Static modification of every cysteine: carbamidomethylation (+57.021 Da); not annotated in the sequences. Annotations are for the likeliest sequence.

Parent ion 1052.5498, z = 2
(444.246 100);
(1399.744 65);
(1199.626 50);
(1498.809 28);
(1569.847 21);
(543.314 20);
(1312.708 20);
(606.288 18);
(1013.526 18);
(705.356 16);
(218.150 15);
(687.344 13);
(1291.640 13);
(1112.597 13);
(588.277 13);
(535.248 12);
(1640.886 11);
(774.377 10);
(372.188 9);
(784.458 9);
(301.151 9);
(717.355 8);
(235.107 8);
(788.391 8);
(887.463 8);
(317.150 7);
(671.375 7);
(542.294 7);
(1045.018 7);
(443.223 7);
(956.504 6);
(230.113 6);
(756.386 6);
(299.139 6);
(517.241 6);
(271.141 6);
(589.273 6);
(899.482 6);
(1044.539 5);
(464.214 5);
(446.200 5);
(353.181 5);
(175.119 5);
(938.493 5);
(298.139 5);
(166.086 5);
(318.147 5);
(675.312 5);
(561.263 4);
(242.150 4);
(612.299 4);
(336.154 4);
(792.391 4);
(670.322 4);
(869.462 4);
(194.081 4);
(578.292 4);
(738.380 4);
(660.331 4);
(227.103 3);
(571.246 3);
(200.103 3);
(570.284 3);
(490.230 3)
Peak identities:
| m/z | ion |
|---|---|
| 218.150 | y(2)+ |
| 444.246 | y(4)+ |
| 543.314 | y(5)+ |
| 671.375 | y(6)+ |
| 784.458 | y(7)+ |
| 899.482 | y(8)+ |
| 1013.526 | y(9)+ |
| 1112.597 | y(10)+ |
| 1199.626 | y(11)+ |
| 1312.708 | y(12)+ |
| 1399.744 | y(13)+ |
| 1498.809 | y(14)+ |
| 1569.847 | y(15)+ |
| 1640.886 | y(16)+ |
| 235.107 | b(2)+ |
| 336.154 | b(3)+ |
| 464.214 | b(4)+ |
| 535.248 | b(5)+ |
| 606.288 | b(6)+ |
| 705.356 | b(7)+ |
| 792.391 | b(8)+ |
| 318.147 | b(3)-H2O+ |
| 446.200 | b(4)-H2O+ |
| 517.241 | b(5)-H2O+ |
| 588.277 | b(6)-H2O+ |
| 687.344 | b(7)-H2O+ |
| 774.377 | b(8)-H2O+ |
| 887.463 | b(9)-H2O+ |
| 578.292 | a(6)+ |
| 200.103 | QA internal |
| 227.103 | PE internal |
| 230.113 | TQ internal |
| 242.150 | LQ internal |
| 271.141 | QAA internal |
| 298.139 | PEA internal |
| 301.151 | ATQ internal |
| 372.188 | ATQA internal |
Assignment: YATQAAVSISVNDLQVPEAK
Estimated confidence: near certain, 99%
Modified residues: none
Calculated mass: 2103.0848 Da
Matched intensity: 79%
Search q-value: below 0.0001
Measured neutral mass: 2103.085 Da
Residues whose order the peaks leave open: Y1-A2, P17-E18, A19-K20

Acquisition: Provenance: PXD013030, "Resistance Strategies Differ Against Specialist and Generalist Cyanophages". Conditions of this sample: organism: Synechococcus; treatment: uninfected. The sample was digested using trypsin. Spectra were recorded on Q Exactive using HCD fragmentation.